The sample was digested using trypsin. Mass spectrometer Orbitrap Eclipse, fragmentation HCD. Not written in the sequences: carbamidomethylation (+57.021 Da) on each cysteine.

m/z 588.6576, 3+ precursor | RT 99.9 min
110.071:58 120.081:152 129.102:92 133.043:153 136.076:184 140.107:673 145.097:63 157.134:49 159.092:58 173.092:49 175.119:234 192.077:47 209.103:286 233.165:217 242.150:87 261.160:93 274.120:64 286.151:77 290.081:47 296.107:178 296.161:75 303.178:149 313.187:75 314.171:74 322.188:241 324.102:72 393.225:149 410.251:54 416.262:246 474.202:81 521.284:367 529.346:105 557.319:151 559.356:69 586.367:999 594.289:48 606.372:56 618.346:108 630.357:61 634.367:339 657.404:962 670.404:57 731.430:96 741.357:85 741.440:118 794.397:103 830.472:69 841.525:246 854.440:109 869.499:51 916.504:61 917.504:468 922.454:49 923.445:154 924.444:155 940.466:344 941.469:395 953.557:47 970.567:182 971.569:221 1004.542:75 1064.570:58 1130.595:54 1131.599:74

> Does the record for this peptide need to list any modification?
Yes. On the peptide: propionylation on K9.

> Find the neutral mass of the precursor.
From (m/z − 1.00728) × 3 we get 1762.951 Da.

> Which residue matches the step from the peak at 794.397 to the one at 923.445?
The two peaks differ by 129.048; this matches glutamate (E), residue mass 129.043.

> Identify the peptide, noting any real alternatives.
1. AHIAQLCEK[+56.0262]AGLLQR, probability 90%

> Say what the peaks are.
{"175.119": "y1", "303.178": "y2", "416.262": "y3", "529.346": "y4", "586.367": "y5", "657.404": "y6", "841.525": "y7", "970.567": "y8", "1130.595": "y9", "209.103": "b2", "322.188": "b3", "393.225": "b4", "521.284": "b5", "634.367": "b6", "794.397": "b7", "923.445": "b8", "286.151": "y2-NH3", "606.372": "a6", "242.150": "QL internal", "274.120": "LC internal", "290.081": "CE internal", "296.161": "EK[+56.0262]-H2O internal", "313.187": "IAQ internal", "314.171": "EK[+56.0262] internal", "474.202": "CEK[+56.0262] internal", "110.071": "imm. H", "133.043": "imm. C(cam)", "924.444": "b8 M+1", "971.569": "y8 M+1", "1131.599": "y9 M+1"}